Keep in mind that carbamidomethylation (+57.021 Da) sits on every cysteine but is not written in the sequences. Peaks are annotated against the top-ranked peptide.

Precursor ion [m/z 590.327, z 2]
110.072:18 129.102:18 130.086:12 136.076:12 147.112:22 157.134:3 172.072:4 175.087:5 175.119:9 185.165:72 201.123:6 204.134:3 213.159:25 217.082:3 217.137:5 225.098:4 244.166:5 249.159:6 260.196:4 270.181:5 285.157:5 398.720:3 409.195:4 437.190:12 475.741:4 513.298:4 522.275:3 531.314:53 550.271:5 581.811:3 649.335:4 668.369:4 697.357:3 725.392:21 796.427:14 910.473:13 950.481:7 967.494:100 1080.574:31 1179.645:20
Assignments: y1 at 147.112 | y2 at 260.196 | y5 at 531.314 | y6 at 668.369 | y7 at 725.392 | y8 at 796.427 | y8^2+ at 398.720 | y9 at 910.473 | y10 at 967.494 | y11 at 1080.574 | b2 at 213.159 | b3 at 270.181 | b7 at 649.335 | y1-H2O at 129.102 | y1-NH3 at 130.086 | y5-H2O at 513.298 | y10-NH3 at 950.481 | y10-NH3^2+ at 475.741 | a2 at 185.165 | p-NH3^2+ at 581.811 | p at 1179.645 | int GN at 172.072 | int SL at 201.123 | int LGN at 285.157 | immonium H at 110.072
ID: VLGNAGHPSSLK (prob. 99%)
Chemical formula: C51H86N16O16
Calculated mass: 1178.6408 Da
Intensity explained: 85%

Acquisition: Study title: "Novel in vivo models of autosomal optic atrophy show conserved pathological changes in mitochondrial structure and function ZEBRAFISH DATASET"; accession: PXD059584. The origin of the sample is Danio rerio. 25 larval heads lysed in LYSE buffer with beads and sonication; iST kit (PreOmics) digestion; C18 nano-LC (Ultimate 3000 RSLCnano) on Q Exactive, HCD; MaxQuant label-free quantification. Sample conditions: material: larval heads. Cleaved with trypsin. Tandem mass spectra were obtained on Q Exactive. Fragment peaks have been charge-reduced to 1+ wherever their charge could be determined.